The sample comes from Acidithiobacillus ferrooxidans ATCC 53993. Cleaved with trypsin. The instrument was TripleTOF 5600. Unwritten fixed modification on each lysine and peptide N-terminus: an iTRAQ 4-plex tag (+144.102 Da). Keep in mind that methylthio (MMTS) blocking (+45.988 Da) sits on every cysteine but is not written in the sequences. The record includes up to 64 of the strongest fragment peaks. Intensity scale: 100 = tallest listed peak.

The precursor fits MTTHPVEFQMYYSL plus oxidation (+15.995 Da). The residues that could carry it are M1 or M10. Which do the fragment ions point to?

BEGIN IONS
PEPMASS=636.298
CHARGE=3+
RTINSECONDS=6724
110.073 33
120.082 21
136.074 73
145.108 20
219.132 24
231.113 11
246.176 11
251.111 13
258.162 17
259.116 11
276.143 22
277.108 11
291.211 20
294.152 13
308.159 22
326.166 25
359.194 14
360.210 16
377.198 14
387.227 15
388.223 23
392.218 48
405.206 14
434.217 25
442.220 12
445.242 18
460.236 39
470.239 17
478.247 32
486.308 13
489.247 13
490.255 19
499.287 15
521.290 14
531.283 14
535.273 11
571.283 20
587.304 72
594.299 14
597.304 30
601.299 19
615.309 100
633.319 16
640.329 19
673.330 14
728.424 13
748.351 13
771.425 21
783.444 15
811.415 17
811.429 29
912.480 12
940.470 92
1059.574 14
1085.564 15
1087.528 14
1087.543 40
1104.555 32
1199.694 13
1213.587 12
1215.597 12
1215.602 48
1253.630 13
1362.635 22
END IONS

A modification at M10 accounts for b4 at 615.309, b7 at 940.470 and b8 at 1087.543, whereas one at M1 does not. site: M10 | peptide: MTTHPVEFQM(+15.99)YYSL.

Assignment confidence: almost certain
Ions assigned:
| m/z | ion |
|---|---|
| 110.073 | H immonium |
| 120.082 | F immonium |
| 136.074 | Y immonium |
| 145.108 | whole tag |
| 219.132 | y2 |
| 308.159 | b4++ |
| 359.194 | b2-H2O |
| 377.198 | b2 |
| 460.236 | b3-H2O |
| 478.247 | b3 |
| 535.273 | b8-H2O++ |
| 597.304 | b4-H2O |
| 601.299 | PVEFQ internal |
| 615.309 | b4 |
| 811.429 | b6 |
| 912.480 | a7 |
| 940.470 | b7 |
| 1087.543 | b8 |
| 1215.597 | b9 |
| 1362.635 | b10 |